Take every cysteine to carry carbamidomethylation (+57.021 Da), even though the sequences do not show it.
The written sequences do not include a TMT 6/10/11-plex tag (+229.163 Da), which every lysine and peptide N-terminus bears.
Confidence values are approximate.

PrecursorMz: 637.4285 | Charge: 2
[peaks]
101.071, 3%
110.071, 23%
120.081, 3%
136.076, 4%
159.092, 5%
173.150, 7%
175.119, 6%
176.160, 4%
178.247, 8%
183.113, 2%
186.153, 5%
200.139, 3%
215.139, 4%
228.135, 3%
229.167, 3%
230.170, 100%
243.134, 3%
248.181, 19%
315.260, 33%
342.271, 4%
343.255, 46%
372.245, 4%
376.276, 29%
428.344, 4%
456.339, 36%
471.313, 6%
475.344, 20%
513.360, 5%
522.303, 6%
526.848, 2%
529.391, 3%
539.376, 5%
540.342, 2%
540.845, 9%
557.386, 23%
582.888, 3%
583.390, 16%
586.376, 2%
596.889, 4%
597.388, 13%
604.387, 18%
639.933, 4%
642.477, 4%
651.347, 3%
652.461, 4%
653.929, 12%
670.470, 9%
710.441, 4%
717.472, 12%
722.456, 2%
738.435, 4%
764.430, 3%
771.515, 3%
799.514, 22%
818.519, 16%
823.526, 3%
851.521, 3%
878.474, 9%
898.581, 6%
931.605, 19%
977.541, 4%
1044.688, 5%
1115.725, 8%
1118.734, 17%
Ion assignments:
376.276,y1 +K
475.344,y2 +V
604.387,y3 +E
717.472,y4 +I
818.519,y5 +T
931.605,y6 +L
343.255,b1 +I
456.339,b2 +L
557.386,b3 +T
670.470,b4 +I
799.514,b5 +E
898.581,b6 +V
586.376,y3-H2O
539.376,b3-H2O
652.461,b4-H2O
315.260,a1
428.344,a2
529.391,a3
642.477,a4
771.515,a5
215.139,int(LT)
243.134,int(IE)
230.170,whole tag
Putative peptide: ILTIEVK
Assignment confidence: 0.99
Modified residues: only the fixed ones
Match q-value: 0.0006
Protein match: DnaJ homolog subfamily B member 1 (DNAJB1, P25685)
Residues: 203-209
Species: Homo sapiens
Observed mass: 1272.842 Da

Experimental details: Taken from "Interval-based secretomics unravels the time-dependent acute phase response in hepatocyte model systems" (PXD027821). Origin (species): Homo sapiens. Proteolysis was carried out with trypsin. Instrument of acquisition: Q Exactive.